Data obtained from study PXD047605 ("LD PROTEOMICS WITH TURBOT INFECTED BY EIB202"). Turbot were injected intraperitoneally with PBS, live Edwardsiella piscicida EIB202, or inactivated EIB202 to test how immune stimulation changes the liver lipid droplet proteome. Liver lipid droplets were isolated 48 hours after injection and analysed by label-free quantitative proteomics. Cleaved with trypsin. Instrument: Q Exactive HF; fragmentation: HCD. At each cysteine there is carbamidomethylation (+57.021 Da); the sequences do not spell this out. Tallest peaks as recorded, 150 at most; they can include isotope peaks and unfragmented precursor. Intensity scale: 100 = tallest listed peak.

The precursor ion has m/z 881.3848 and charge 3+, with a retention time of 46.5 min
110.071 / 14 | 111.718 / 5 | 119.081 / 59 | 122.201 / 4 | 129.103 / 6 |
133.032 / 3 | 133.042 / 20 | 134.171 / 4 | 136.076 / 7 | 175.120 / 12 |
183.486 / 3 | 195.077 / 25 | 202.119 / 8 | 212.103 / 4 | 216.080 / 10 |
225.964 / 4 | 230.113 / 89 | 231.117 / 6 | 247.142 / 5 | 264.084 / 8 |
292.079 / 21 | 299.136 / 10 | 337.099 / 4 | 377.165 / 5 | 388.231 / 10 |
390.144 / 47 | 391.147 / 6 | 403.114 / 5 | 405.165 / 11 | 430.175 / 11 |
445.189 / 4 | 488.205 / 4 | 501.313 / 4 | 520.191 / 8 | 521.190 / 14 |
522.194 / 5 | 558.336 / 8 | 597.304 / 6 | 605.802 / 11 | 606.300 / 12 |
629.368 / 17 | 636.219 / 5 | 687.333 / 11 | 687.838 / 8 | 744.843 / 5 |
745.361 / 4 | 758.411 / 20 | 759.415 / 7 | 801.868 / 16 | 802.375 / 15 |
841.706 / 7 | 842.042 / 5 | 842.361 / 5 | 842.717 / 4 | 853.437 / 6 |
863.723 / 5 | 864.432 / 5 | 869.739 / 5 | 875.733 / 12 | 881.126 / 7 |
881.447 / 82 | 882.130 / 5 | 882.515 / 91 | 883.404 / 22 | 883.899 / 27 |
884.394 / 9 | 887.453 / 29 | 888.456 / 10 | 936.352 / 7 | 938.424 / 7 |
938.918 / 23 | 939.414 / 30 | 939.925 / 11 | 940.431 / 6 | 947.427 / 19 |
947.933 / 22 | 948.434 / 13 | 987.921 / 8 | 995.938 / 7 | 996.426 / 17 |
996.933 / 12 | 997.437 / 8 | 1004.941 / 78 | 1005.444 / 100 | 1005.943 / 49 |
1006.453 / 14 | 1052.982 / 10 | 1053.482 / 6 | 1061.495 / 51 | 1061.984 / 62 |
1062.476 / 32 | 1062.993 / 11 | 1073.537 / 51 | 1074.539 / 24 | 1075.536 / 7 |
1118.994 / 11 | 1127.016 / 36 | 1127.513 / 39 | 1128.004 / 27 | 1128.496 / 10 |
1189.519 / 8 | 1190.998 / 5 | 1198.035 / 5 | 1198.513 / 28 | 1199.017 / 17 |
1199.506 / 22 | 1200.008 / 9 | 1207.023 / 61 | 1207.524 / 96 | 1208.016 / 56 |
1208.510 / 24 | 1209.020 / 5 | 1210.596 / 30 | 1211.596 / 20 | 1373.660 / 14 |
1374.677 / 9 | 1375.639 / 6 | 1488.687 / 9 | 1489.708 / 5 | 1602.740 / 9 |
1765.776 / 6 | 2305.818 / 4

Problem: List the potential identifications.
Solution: TQCMIDQYNDYHWEEAGLNVR 99%

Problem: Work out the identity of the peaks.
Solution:
y1 175.120
y3 388.231
y4 501.313
y5 558.336
y6 629.368
y7 758.411
y8 887.453
y9 1073.537
y10 1210.596
y10++ 605.802
y11 1373.660
y11++ 687.333
y12 1488.687
y12++ 744.843
y13 1602.740
y13++ 801.868
y14 1765.776
y14++ 883.404
y15++ 947.427
y16++ 1004.941
y17++ 1061.495
y18++ 1127.016
y19++ 1207.023
b2 230.113
b3 390.144
b4 521.190
y15-H2O++ 938.424
y15-NH3++ 938.918
y16-H2O++ 995.938
y16-NH3++ 996.426
y17-NH3++ 1052.982
y19-NH3++ 1198.513
b2-H2O 212.103
a2 202.119
internal-CM-CO 264.084
internal-CM 292.079
internal-CMI 405.165
internal-CMID 520.191
immonium H 110.071
immonium C(cam) 133.042
immonium Y 136.076
b2 iso1 231.117
b3 iso1 391.147
b4 iso1 522.194
y10++ iso1 606.300
y11++ iso1 687.838
y7 iso1 759.415
y13++ iso1 802.375
y14++ iso1 883.899
y14++ iso2 884.394
y8 iso1 888.456
y15-NH3++ iso1 939.414
y15++ iso1 947.933
y15++ iso2 948.434
y16-NH3++ iso1 996.933
y16-NH3++ iso2 997.437
y16++ iso1 1005.444
y16++ iso2 1005.943
y16++ iso3 1006.453
y17-NH3++ iso1 1053.482
y9 iso1 1074.539
y9 iso2 1075.536
y18++ iso1 1127.513
y19-NH3++ iso1 1199.017
y19++ iso1 1207.524
y19++ iso2 1208.016
y19++ iso3 1208.510
y10 iso1 1211.596

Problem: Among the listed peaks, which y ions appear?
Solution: y1, y3, y4, y5, y6, y7, y8, y9, y10, y11, y12, y13, y14, y15, y16, y17, y18 and y19.

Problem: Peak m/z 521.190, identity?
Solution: m/z 521.190 is b4: the first 4 residues (TQCM), charge 1+.

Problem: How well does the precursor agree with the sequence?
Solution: Calculated m/z: 881.3848; error: 0.0 ppm.

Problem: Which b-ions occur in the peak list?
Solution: b2, b3 and b4.